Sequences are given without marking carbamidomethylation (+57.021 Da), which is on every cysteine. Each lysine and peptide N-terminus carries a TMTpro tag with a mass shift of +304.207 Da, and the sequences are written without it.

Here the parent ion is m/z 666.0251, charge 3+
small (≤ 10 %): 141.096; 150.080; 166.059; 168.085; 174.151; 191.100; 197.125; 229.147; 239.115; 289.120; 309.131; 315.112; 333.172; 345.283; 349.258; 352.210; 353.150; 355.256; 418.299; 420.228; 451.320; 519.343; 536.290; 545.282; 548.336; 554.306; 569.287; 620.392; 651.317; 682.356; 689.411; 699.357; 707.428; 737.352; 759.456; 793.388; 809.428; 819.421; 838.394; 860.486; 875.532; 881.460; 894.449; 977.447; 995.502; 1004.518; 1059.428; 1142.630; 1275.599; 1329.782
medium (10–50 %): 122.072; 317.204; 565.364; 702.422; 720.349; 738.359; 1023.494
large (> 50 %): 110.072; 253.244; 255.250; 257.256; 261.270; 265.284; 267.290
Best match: DSGSSVGEITGHNK
P(correct): 99%
Other contenders: none
Modifications: only the fixed ones
Elemental formula: C71[13C]14H140N20[15N]4O30
Calculated monoisotopic mass: 1995.0518 Da
Error: +0.8 ppm
Specificity: one end was not made by the enzyme
Order not fixed by the main ion series: D1-S5, V6-G7, T10-G11
Fragment matches:
451.32,y1
565.36,y2
702.42,y3
860.49,y5
738.36,b5
894.45,b7
1023.49,b8
548.34,y2-NH3
720.35,b5-H2O
819.42,b6-H2O
995.50,a8
309.13,int(GHN)
110.07,Imm-H

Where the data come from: Source species: Cricetulus griseus. Conditions of this sample: run type: fraction series; strain: CHO-K1 GS; material: cells; extract: tryptic peptides, high pH reversed-phase fraction; fraction: fraction 2. Peptides were produced with trypsin as the protease. Run on timsTOF Pro.